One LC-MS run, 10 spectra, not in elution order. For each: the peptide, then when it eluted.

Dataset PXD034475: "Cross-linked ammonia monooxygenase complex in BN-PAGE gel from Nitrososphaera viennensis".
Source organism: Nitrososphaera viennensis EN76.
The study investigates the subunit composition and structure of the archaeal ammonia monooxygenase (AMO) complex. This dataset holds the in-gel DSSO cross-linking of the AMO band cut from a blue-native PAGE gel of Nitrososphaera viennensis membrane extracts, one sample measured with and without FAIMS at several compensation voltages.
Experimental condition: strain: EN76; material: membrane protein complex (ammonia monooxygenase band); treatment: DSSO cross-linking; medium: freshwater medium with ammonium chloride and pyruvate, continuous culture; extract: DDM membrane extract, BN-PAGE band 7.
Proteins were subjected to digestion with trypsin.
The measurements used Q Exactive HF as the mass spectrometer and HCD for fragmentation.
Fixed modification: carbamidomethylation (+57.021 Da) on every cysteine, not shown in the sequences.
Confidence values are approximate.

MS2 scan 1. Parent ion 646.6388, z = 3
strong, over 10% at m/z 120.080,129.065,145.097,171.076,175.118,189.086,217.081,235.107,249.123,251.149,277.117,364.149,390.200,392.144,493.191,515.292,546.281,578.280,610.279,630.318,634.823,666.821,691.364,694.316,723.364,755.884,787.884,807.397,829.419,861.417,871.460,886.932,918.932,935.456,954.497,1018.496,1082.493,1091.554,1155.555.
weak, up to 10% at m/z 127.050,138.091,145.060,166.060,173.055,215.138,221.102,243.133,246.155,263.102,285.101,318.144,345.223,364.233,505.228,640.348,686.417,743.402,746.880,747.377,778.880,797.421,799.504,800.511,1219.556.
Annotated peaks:
175.118,y1 +R
246.155,y2 +A
345.223,y3 +V
694.316,y6 +DSM(ox)
807.397,y7 +L
935.456,y8 +Q
1082.493,y9 +M(ox)
1219.556,y10 +H
610.279,y10++
666.821,y11++ +I
723.364,y12++ +I
787.884,y13++ +E
861.417,y14++ +F
918.932,y15++ +D
217.081,b2 +TD
364.149,b3 +F
493.191,b4 +E
515.292,y5-CH4SO
630.318,y6-CH4SO
743.402,y7-CH4SO
871.460,y8-CH4SO
1018.496,y9-CH4SO
1155.555,y10-CH4SO
578.280,y10-CH4SO++
634.823,y11-CH4SO++
691.364,y12-CH4SO++
755.884,y13-CH4SO++
778.880,y13-H2O++
829.419,y14-CH4SO++
886.932,y15-CH4SO++
189.086,a2
215.138,internal-EI-CO
235.107,internal-DF-CO
243.133,internal-EI
249.123,internal-FE-CO
251.149,internal-IH
263.102,internal-DF
277.117,internal-FE
285.101,internal-HM(ox)
364.233,internal-IIH
390.200,internal-FEI
392.144,internal-DFE
505.228,internal-DFEI
120.080,imm F
Likeliest peptide: TDFEIIHM(ox)QLDSM(ox)VAR (99%)
tR = 65.9 min

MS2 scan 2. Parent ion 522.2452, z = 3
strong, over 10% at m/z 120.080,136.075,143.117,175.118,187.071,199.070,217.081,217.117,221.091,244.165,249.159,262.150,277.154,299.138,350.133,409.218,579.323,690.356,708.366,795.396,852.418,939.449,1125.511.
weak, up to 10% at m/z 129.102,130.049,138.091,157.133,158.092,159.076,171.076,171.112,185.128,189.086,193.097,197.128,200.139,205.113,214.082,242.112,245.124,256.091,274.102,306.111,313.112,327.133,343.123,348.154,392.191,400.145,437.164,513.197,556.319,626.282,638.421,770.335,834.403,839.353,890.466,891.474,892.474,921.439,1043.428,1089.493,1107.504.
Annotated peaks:
175.118,y1 +R
262.150,y2 +S
409.218,y3 +F
205.113,y3++
579.323,y5 +GL
708.366,y6 +E
795.396,y7 +S
852.418,y8 +G
939.449,y9 +S
1125.511,y11 +GE
277.154,b2 +IY
626.282,b5 +YGE
770.335,b7 +SG
1043.428,b10 +SEG
158.092,y1-NH3
245.124,y2-NH3
392.191,y3-NH3
690.356,y6-H2O
834.403,y8-H2O
921.439,y9-H2O
1107.504,y11-H2O
839.353,b8-H2O
249.159,a2
143.117,internal-GL-CO
159.076,internal-GE-CO
171.112,internal-GL
187.071,internal-GE
189.086,internal-ES-CO
193.097,internal-YG-CO
199.070,internal-ES-H2O
217.081,internal-ES
221.091,internal-YG
256.091,internal-GES-H2O
274.102,internal-GES
299.138,internal-YY-CO
327.133,internal-YY
350.133,internal-YGE
437.164,internal-YGES
513.197,internal-YYGE
120.080,imm F
136.075,imm Y
Likeliest peptide: IYYGESGSEGLFSR (99%)
tR = 66.3 min

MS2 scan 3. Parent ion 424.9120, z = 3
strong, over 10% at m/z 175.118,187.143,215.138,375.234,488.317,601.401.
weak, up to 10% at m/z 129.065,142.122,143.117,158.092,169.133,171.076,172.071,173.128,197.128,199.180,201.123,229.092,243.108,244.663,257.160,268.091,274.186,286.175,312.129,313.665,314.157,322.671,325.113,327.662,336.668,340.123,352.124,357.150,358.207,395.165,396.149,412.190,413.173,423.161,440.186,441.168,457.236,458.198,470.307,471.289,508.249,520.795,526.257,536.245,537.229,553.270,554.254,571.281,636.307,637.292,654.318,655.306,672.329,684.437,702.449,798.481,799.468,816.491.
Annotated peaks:
175.118,y1 +R
274.186,y2 +V
375.234,y3 +T
488.317,y4 +I
244.663,y4++
601.401,y5 +L
702.449,y6 +T
816.491,y7 +N
215.138,b2 +TI
286.175,b3 +A
457.236,b5 +GN
571.281,b6 +N
672.329,b7 +T
158.092,y1-NH3
257.160,y2-NH3
358.207,y3-NH3
470.307,y4-H2O
471.289,y4-NH3
684.437,y6-H2O
798.481,y7-H2O
799.468,y7-NH3
520.795,y10-H2O++
197.128,b2-H2O
553.270,b6-H2O
554.254,b6-NH3
654.318,b7-H2O
655.306,b7-NH3
187.143,a2
129.065,internal-AG
172.071,internal-GN
173.128,internal-TV-CO
201.123,internal-TV
229.092,internal-NN
243.108,internal-AGN
357.150,internal-AGNN
Likeliest peptide: TIAGNNTLITVR (99%)
tR = 50.4 min

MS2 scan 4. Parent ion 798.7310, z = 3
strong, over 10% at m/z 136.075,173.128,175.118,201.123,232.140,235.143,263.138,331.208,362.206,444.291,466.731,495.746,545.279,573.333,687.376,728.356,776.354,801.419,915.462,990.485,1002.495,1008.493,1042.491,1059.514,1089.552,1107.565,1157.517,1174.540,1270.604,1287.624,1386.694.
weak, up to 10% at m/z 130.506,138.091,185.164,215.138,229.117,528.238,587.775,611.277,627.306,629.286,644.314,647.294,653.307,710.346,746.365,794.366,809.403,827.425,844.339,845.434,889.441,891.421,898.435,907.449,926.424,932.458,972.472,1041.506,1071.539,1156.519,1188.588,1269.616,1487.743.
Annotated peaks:
175.118,y1 +R
232.140,y2 +G
331.208,y3 +V
444.291,y4 +I
573.333,y5 +E
687.376,y6 +N
801.419,y7 +N
915.462,y8 +N
1002.495,y9 +S
1059.514,y10 +G
1174.540,y11 +D
587.775,y11++
1287.624,y12 +I
644.314,y12++
1386.694,y13 +V
1487.743,y14 +T
263.138,b2 +VY
362.206,b3 +V
794.366,b9
907.449,b10 +L
1008.493,b11 +T
1107.565,b12 +V
898.435,y8-NH3
1041.506,y10-H2O
1042.491,y10-NH3
1157.517,y11-NH3
1269.616,y12-H2O
1270.604,y12-NH3
776.354,b9-H2O
889.441,b10-H2O
990.485,b11-H2O
1089.552,b12-H2O
235.143,a2
173.128,internal-SL-CO
201.123,internal-SL
215.138,internal-LT
229.117,internal-ID
136.075,imm Y
Likeliest peptide: VYVGSGSGSLTVIDGSNNNEIVGR (99%)
tR = 70.0 min

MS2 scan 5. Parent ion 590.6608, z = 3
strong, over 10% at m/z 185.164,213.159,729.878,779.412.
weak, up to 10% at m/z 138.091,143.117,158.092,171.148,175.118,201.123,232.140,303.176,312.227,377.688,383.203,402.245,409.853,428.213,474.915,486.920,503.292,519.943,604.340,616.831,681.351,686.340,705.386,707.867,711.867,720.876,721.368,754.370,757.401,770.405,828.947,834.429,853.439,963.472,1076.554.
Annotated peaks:
175.118,y1 +R
232.140,y2 +G
303.176,y3 +A
402.245,y4 +V
503.292,y5 +T
604.340,y6 +T
705.386,y7 +T
834.429,y8 +E
963.472,y9 +E
1076.554,y10 +L
616.831,y11++ +R
681.351,y12++ +E
729.878,y13++ +P
486.920,y13+++
779.412,y14++ +V
519.943,y14+++
828.947,y15++ +V
213.159,b2 +LV
312.227,b3 +V
158.092,y1-NH3
720.876,y13-H2O++
721.368,y13-NH3++
770.405,y14-H2O++
185.164,a2
201.123,internal-TV
383.203,internal-PER
754.370,internal-PERLEE
Likeliest peptide: LVVPERLEETTTVAGR (99%)
tR = 53.5 min

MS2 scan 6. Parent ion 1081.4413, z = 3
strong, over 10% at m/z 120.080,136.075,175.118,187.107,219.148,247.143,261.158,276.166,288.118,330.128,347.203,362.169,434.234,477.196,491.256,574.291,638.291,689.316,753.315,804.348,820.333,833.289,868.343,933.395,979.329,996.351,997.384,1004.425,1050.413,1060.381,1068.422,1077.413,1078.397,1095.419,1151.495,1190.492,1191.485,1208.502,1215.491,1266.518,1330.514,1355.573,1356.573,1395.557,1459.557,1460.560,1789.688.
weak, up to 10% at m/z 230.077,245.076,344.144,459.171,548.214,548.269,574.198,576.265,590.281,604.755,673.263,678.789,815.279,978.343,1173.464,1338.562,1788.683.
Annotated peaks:
175.118,y1 +R
276.166,y2 +T
347.203,y3 +A
434.234,y4 +S
491.256,y5 +G
638.291,y6 +M(ox)
753.315,y7 +D
868.343,y8 +D
997.384,y9 +E
1068.422,y10 +A
1215.491,y11 +F
1330.514,y12 +D
1459.557,y13 +E
1788.683,y16 +DDV
230.077,b2 +ND
833.289,b8
996.351,b9 +Y
1095.419,b10 +V
1208.502,b11 +I
1355.573,b12 +F
574.291,y6-CH4SO
689.316,y7-CH4SO
804.348,y8-CH4SO
1004.425,y10-CH4SO
1050.413,y10-H2O
1151.495,y11-CH4SO
1266.518,y12-CH4SO
1395.557,y13-CH4SO
815.279,b8-H2O
978.343,b9-H2O
979.329,b9-NH3
1077.413,b10-H2O
1078.397,b10-NH3
1190.492,b11-H2O
1191.485,b11-NH3
219.148,internal-FV-CO
245.076,internal-ED
247.143,internal-FV
261.158,internal-IF
330.128,internal-VDD
344.144,internal-DVE
362.169,internal-FVD
459.171,internal-DDVE
477.196,internal-FVDD
120.080,imm F
136.075,imm Y
1356.573,b12 isotope
1460.560,y13 isotope
1789.688,y16 isotope
Likeliest peptide: NDNGTDSEYVIFVDDVEDFAEDDM(ox)GSATR (99%)
tR = 120.6 min

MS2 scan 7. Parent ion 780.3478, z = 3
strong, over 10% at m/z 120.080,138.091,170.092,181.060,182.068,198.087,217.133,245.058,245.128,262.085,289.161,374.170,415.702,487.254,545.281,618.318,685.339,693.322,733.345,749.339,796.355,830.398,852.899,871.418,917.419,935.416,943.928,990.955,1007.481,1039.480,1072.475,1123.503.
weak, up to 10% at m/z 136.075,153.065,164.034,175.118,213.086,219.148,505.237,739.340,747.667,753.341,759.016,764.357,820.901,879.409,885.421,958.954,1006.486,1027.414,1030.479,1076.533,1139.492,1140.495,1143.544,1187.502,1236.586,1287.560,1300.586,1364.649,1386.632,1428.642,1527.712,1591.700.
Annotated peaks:
175.118,y1 +R
545.281,y4 +PWS
749.339,y6 +GM(ox)
935.416,y7 +W
1072.475,y8 +H
1187.502,y9 +D
1300.586,y10 +L
1428.642,y11 +Q
1591.700,y12 +Y
796.355,y12++
852.899,y13++ +I
917.419,y14++ +E
990.955,y15++ +F
1039.480,y16++ +P
693.322,y16+++
262.085,b2 +NM(ox)
685.339,y6-CH4SO
871.418,y7-CH4SO
1123.503,y9-CH4SO
1236.586,y10-CH4SO
1364.649,y11-CH4SO
1527.712,y12-CH4SO
764.357,y12-CH4SO++
820.901,y13-CH4SO++
885.421,y14-CH4SO++
958.954,y15-CH4SO++
1007.481,y16-CH4SO++
1030.479,y16-H2O++
198.087,b2-CH4SO
245.058,b2-NH3
759.016,precursor-CH4SO+++
374.170,internal-PFE
487.254,internal-PFEI
120.080,imm F
136.075,imm Y
Likeliest peptide: NM(ox)PFEIYQLDHWGM(ox)PWSR (99%)
tR = 89.7 min

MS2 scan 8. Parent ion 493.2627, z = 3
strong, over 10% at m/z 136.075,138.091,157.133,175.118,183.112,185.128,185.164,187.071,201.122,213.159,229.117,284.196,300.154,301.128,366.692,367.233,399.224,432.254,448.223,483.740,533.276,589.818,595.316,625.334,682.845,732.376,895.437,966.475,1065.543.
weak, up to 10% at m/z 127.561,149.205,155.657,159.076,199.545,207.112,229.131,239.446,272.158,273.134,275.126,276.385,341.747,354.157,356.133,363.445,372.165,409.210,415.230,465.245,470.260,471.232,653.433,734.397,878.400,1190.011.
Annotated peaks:
175.118,y1 +R
432.254,y4 +GLS
595.316,y5 +Y
732.376,y6 +H
366.692,y6++
895.437,y7 +Y
448.223,y7++
966.475,y8 +A
483.740,y8++
1065.543,y9 +V
533.276,y9++
589.818,y10++ +L
625.334,y11++ +A
682.845,y12++ +D
229.117,b2 +LD
300.154,b3 +A
415.230,y4-NH3
201.122,a2
272.158,a3
157.133,internal-AL-CO
159.076,internal-DA-CO
185.128,internal-AL
185.164,internal-LV-CO
187.071,internal-DA
213.159,internal-LV
273.134,internal-YH-CO
284.196,internal-ALV
301.128,internal-YH
372.165,internal-AYH
399.224,internal-DALV
471.232,internal-VAYH
136.075,imm Y
Likeliest peptide: LDALVAYHYGLSR (99%)
tR = 62.5 min

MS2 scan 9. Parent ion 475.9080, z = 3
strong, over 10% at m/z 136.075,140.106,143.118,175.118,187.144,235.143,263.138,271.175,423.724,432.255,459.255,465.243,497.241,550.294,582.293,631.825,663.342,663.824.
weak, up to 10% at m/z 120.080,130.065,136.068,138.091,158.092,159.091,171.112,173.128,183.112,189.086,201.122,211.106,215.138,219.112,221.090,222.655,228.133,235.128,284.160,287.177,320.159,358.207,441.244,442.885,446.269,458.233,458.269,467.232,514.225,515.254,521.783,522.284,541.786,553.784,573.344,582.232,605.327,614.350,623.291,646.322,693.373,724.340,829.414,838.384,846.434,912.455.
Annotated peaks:
175.118,y1 +R
222.655,y3++ +LR
573.344,y4 +E
287.177,y4++
846.434,y7 +GTD
423.724,y7++
497.241,y8++ +M(ox)
553.784,y9++ +L
582.293,y10++ +G
663.824,y11++ +Y
442.885,y11+++
263.138,b2 +VY
320.159,b3 +G
158.092,y1-NH3
829.414,y7-NH3
465.243,y8-CH4SO++
521.783,y9-CH4SO++
550.294,y10-CH4SO++
631.825,y11-CH4SO++
235.143,a2
143.118,internal-GL-CO
171.112,internal-GL
221.090,internal-YG
136.075,imm Y
522.284,y9-CH4SO++ isotope
Likeliest peptide: VYGLM(ox)GTDELRR (99%)
tR = 45.1 min

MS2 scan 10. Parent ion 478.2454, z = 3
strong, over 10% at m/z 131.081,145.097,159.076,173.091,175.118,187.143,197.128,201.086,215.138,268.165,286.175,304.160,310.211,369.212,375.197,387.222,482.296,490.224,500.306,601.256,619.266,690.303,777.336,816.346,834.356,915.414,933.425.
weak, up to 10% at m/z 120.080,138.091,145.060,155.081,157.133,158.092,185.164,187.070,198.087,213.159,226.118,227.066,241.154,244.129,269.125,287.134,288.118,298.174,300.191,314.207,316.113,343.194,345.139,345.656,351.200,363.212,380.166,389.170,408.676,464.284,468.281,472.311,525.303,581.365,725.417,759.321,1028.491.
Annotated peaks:
175.118,y1 +R
304.160,y2 +E
375.197,y3 +A
490.224,y4 +D
619.266,y5 +E
690.303,y6 +A
345.656,y6++
777.336,y7 +S
389.170,y7++
834.356,y8 +G
933.425,y9 +V
173.091,b2 +TA
286.175,b3 +L
387.222,b4 +T
500.306,b5 +I
158.092,y1-NH3
287.134,y2-NH3
601.256,y5-H2O
759.321,y7-H2O
380.166,y7-H2O++
816.346,y8-H2O
408.676,y8-H2O++
915.414,y9-H2O
1028.491,y10-H2O
155.081,b2-H2O
268.165,b3-H2O
369.212,b4-H2O
482.296,b5-H2O
581.365,b6-H2O
725.417,b8-H2O
145.097,a2
472.311,a5
131.081,internal-SA-CO
145.060,internal-GS
159.076,internal-SA
185.164,internal-IV-CO
187.070,internal-DA
187.143,internal-LT-CO
197.128,internal-LT-H2O
201.086,internal-AE
213.159,internal-IV
215.138,internal-LT
226.118,internal-VGS-H2O
244.129,internal-VGS
288.118,internal-SAE
314.207,internal-TIV
316.113,internal-AED
345.139,internal-GSAE
Likeliest peptide: TALTIVGSAEDAER (99%)
tR = 55.4 min